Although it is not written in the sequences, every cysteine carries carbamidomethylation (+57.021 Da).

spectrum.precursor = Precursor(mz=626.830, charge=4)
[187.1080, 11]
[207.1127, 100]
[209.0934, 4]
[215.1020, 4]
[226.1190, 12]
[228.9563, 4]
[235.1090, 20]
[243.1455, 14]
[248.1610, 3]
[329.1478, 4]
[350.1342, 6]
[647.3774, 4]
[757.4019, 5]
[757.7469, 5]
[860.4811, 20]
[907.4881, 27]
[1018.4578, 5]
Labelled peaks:
248.1610 → y2
647.3774 → y7
860.4811 → y10
907.4881 → y19^2+
757.4019 → y23^3+
235.1090 → b2
350.1342 → b3
207.1127 → a2
187.1080 → int DV-CO
215.1020 → int DV
243.1455 → int NK
329.1478 → int DVN
Sequence: SFDVNKPGSEVENLKGGVAGGTLTK (confidence 0.90)
Chemical formula: C108H178N30O38
Intensity explained: 88%
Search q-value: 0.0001
Protein: protein-synthesizing GTPase (eif-2gamma, Q95XR0)
Location: 260-284
Order not fixed by the main ion series: S1-F2, V4-K6, P7-K15, G16-V18, A19-L23, T24-K25

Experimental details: The analysed material came from Caenorhabditis elegans. Sample conditions: material: whole animals, neuronal proteins labelled by TurboID; genotype: pkc-1(nj3) loss of function; pan-neuronal TurboID; time: young adult; extract: streptavidin-enriched proteins, total peptides. Cleaved with trypsin. Instrument: Q Exactive HF (fragmentation by HCD).